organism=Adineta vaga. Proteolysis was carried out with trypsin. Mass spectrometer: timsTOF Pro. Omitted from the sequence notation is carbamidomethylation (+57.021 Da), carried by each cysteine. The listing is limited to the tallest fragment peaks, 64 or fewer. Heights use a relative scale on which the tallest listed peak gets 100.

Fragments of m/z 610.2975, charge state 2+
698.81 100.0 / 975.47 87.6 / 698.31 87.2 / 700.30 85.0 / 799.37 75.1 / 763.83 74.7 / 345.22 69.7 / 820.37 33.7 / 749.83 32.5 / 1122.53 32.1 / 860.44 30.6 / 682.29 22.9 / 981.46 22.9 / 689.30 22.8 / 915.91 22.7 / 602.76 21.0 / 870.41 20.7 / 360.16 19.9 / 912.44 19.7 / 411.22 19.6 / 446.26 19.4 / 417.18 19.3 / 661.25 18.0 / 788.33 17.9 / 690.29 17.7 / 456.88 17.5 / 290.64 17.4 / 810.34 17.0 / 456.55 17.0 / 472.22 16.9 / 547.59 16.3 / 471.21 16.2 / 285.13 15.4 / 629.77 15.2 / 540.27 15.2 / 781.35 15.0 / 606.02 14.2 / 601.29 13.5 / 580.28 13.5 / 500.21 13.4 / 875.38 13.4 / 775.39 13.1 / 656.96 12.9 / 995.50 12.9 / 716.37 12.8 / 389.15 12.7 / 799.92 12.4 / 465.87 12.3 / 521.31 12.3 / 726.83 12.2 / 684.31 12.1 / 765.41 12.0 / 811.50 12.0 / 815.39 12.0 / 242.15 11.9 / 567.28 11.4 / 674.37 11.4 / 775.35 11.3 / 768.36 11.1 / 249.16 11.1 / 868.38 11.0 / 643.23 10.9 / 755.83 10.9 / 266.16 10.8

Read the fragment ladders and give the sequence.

For precursor m/z 610.2975 and charge 2+: neutral mass 1218.580 Da.

Beginning at water plus a proton (19.018), read the y ions from the C-terminus:
y 345.22: +326.20 = a gap that this step does not resolve
y 446.26: +101.04 = T
y 674.37: +228.11 = a gap that could be D + L/I, or E + V, or M + P
y 860.44: +186.07 = a gap that could be W, or A + D, or E + G
y 975.47: +115.03 = D
y 1122.53: +147.06 = F
Delta (MH+ - last y): 97.06 = P

We read the b series from the N-terminus, starting from a proton (1.007):
b 360.16: +359.15 = a gap that this step does not resolve
b 417.18: +57.02 = G
b 661.25: +244.07 = a gap that could be D + E, or M(+15.99) + P
b 875.38: +214.13 = a gap that could be L/I + T
Mass difference, last b ion to MH+ minus H2O: 326.20 = a gap that this step does not resolve

Across the two ladders, b 417.18 to the complement of y 674.37: 129.04 = E
Across the two ladders, b 661.25 to the complement of y 674.37: 115.02 = D
Across the two ladders, b 661.25 to the complement of y 446.26: 113.09 = L/I

Reading, N- to C-terminus: PFDGEDLT<326.20> (unresolved stretches are given as masses). Each L may be isoleucine.

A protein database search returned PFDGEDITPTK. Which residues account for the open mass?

Gap 326.20 -> PTK (326.195)
The peptide's calculated mass is 1218.577 Da.

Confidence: almost certain
Peak identities:
y3	345.22
b3	360.16
b4	417.18
y4	446.26
prec-H2O++	601.29
b6-H2O	643.23
b6	661.25
y6	674.37
y8	860.44
b8	875.38
y9	975.47
y10	1122.53